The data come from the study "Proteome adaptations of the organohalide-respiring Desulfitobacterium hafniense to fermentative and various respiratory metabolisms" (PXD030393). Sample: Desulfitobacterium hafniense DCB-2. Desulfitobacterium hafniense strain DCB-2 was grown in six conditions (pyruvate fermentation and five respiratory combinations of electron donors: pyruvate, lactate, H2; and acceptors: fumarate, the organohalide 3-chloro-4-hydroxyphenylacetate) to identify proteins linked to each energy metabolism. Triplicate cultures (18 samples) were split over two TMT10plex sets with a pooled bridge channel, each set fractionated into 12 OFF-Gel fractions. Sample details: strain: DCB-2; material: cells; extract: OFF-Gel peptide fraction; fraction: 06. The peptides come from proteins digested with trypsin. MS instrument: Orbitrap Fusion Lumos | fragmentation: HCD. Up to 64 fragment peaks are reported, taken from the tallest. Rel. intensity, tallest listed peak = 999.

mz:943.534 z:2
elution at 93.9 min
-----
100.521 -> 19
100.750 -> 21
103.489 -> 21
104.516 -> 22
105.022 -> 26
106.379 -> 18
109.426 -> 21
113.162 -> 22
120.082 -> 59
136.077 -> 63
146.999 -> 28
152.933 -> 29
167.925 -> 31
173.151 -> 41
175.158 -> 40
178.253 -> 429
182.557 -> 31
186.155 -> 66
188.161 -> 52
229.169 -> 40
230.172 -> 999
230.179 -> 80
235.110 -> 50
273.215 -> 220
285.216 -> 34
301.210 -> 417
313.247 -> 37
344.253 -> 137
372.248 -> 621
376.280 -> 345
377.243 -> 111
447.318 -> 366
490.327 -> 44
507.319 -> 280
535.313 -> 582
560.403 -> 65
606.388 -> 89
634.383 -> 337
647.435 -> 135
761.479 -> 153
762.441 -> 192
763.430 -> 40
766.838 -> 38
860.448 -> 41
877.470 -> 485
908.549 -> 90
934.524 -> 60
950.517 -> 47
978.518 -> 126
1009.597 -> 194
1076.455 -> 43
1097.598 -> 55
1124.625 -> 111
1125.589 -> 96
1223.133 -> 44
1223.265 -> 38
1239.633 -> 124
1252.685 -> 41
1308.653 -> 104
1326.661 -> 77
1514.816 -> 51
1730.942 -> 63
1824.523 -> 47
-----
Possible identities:
* (tmt)-AAYVQDTFNSIAK(tmt) (high)
Monoisotopic mass: 1885.0351 Da
Annotated peaks: {"376.280": "y1", "447.318": "y2", "560.403": "y3", "647.435": "y4", "761.479": "y5", "908.549": "y6", "1009.597": "y7", "1124.625": "y8", "1252.685": "y9", "1514.816": "y11", "301.210": "b1", "372.248": "b2", "535.313": "b3", "634.383": "b4", "762.441": "b5", "877.470": "b6", "978.518": "b7", "1125.589": "b8", "1239.633": "b9", "1326.661": "b10", "860.448": "b6-NH3", "1308.653": "b10-H2O", "273.215": "a1", "344.253": "a2", "507.319": "a3", "606.388": "a4", "950.517": "a7", "1097.598": "a8", "934.524": "precursor-H2O^2+", "235.110": "internal AY", "120.082": "immonium F", "136.077": "immonium Y", "230.172": "intact tag"}